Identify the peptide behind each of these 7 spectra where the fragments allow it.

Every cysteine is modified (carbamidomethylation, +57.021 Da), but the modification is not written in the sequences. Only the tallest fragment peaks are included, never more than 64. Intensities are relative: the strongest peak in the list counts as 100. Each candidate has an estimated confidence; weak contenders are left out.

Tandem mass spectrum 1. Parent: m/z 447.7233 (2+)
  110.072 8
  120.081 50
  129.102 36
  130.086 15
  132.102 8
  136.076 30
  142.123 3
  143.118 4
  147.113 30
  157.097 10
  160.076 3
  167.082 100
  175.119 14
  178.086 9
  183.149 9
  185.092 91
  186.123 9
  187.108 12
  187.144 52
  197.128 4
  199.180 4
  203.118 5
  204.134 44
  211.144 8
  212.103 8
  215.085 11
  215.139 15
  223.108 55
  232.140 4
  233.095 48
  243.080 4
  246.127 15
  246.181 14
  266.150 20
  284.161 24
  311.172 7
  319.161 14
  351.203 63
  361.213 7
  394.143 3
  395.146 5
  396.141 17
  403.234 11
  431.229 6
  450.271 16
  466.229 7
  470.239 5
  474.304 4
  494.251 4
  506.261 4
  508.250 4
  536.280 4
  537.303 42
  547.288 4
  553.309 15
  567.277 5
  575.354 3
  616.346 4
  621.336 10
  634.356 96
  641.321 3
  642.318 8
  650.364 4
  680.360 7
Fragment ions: 120.08 immonium F | 129.10 y1-H2O | 130.09 y1-NH3 | 147.11 y1 | 186.12 y2-H2O | 187.11 y2-NH3 | 204.13 y2 | 233.10 a2 | 243.08 b2-H2O | 266.15 PSV-H2O internal | 284.16 PSV internal | 351.20 y3 | 431.23 PSVF internal | 450.27 y4 | 537.30 y5 | 616.35 y6-H2O | 634.36 y6
Peptide: EMPSVFGK (very high)
Molecular formula: C40H63N9O12S | Monoisotopic mass: 893.4317 Da | Error: +0.4 ppm

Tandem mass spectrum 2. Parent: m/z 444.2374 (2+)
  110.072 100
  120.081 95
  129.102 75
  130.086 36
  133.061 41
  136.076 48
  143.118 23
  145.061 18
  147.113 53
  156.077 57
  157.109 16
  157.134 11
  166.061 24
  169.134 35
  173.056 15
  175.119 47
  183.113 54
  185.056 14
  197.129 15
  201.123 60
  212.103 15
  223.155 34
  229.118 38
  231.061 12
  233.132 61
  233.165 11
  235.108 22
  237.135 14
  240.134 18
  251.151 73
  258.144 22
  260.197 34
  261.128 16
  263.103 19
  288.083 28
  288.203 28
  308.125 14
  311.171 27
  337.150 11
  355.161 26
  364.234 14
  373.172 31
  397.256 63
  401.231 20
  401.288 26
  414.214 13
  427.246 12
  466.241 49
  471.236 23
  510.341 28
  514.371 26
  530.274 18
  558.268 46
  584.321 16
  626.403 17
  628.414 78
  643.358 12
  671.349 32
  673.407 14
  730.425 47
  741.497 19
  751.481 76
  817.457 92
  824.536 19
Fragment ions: no ion series assigned
Peptide: unidentified

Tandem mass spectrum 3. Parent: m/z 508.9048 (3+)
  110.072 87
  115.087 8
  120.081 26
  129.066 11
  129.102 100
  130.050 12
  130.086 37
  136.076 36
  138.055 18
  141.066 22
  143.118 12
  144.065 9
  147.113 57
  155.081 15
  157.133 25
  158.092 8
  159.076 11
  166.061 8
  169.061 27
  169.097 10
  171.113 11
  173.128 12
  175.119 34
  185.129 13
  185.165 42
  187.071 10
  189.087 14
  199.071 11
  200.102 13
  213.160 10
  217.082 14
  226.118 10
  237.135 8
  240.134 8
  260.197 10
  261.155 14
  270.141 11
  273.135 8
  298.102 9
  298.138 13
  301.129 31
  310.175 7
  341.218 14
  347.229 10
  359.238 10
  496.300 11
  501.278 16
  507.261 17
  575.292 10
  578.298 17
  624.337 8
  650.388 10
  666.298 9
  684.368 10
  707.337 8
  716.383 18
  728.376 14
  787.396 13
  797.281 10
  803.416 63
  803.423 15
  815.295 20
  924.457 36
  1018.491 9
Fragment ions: 110.07 immonium H | 120.08 immonium F | 129.10 y1-H2O | 130.09 y1-NH3 | 136.08 immonium Y | 147.11 y1 | 159.08 a2 | 169.06 b2-H2O | 187.07 b2 | 298.10 b3-H2O | 624.34 y5 | 787.40 y6 | 924.46 y7
Peptide: EGEDAVHYDSFKK (high)
Molecular formula: C67H97N17O24 | Monoisotopic mass: 1523.6892 Da | Error: +2.2 ppm

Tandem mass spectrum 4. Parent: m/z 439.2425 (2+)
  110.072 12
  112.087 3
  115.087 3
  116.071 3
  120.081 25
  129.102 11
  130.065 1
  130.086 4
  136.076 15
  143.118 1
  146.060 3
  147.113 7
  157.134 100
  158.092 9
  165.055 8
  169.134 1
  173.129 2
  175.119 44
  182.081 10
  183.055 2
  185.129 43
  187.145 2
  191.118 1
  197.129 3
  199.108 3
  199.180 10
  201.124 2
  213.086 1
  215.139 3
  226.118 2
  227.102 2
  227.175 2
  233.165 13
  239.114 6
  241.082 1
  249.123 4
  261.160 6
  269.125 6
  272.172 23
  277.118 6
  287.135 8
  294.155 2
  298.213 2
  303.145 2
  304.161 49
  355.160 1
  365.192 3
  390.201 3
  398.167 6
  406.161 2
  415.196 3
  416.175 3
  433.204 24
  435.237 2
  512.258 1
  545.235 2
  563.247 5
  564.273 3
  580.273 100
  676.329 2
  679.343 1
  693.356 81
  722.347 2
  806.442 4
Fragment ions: 112.09 immonium R-NH3 | 120.08 immonium F | 157.13 a2 | 158.09 y1-NH3 | 175.12 y1 | 185.13 b2 | 199.18 LI-CO internal | 227.18 LI internal | 233.17 IF-CO internal | 249.12 FE-CO internal | 261.16 IF internal | 277.12 FE internal | 287.14 y2-NH3 | 298.21 b3 | 304.16 y2 | 390.20 IFE internal | 406.16 FEE internal | 415.20 y3-H2O | 416.18 y3-NH3 | 433.20 y3 | 563.25 y4-NH3 | 580.27 y4 | 676.33 y5-NH3 | 693.36 y5 | 806.44 y6
Peptide: ALIFEER (high)
Molecular formula: C40H64N10O12 | Monoisotopic mass: 876.4705 Da | Error: -0.1 ppm

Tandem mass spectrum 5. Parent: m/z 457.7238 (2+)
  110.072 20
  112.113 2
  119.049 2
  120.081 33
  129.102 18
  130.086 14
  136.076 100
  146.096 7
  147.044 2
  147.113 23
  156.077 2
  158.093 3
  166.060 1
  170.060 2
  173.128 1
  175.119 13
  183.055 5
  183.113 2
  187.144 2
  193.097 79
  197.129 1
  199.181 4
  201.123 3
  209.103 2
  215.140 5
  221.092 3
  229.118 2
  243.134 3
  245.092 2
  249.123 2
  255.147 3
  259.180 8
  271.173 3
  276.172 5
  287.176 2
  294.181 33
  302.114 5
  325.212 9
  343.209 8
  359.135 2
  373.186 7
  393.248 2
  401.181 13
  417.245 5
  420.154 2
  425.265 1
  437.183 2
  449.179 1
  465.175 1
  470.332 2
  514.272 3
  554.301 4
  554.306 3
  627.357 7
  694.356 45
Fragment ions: no ion series assigned
Peptide: no peptide assigned

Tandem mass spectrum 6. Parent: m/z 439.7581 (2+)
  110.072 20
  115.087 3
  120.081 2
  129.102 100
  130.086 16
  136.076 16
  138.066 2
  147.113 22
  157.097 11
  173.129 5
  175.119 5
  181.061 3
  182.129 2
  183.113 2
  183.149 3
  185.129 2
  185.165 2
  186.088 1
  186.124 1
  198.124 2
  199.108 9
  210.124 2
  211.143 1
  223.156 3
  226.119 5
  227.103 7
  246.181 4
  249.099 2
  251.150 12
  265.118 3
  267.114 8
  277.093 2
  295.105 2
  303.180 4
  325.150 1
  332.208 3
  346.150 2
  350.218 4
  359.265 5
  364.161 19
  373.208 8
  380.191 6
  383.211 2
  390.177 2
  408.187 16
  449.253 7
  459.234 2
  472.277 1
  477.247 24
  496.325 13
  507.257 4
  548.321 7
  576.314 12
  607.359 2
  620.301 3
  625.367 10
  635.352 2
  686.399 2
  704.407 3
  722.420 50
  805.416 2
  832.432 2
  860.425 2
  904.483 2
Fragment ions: 110.07 immonium H | 129.10 a2 | 130.09 y1-NH3 | 147.11 y1 | 157.10 b2 | 199.11 PE-CO internal | 223.16 HL-CO internal | 227.10 PE internal | 246.18 y2 | 251.15 HL internal | 346.15 PEH-H2O internal | 350.22 HLV internal | 359.27 y3 | 364.16 PEH internal | 380.19 EHL internal | 477.25 PEHL internal | 496.33 y4 | 576.31 PEHLV internal | 607.36 y5-H2O | 625.37 y5 | 704.41 y6-H2O | 722.42 y6
Peptide: GVPEHLVK (very high)
Molecular formula: C40H67N11O11 | Monoisotopic mass: 877.5022 Da | Error: -0.6 ppm

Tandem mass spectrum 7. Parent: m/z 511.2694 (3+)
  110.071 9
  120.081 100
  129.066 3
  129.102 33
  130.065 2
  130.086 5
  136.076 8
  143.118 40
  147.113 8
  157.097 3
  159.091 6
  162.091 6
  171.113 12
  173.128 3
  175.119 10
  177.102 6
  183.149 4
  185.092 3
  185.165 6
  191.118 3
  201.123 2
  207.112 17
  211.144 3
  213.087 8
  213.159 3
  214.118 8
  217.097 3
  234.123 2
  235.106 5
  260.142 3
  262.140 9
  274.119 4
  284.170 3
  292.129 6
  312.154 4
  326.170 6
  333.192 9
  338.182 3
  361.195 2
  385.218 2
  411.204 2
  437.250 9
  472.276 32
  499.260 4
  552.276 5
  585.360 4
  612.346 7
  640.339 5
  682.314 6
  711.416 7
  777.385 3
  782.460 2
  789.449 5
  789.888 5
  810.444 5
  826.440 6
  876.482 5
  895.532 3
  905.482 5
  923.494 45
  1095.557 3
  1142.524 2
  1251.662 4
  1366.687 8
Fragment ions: no ion series assigned
Peptide: unidentified

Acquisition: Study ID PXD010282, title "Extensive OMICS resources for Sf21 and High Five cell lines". Species in the dataset: Spodoptera frugiperda and Trichoplusia ni. Peptides were generated by digestion with trypsin. Fragment m/z values are singly charged equivalents where a charge could be assigned, and as recorded otherwise.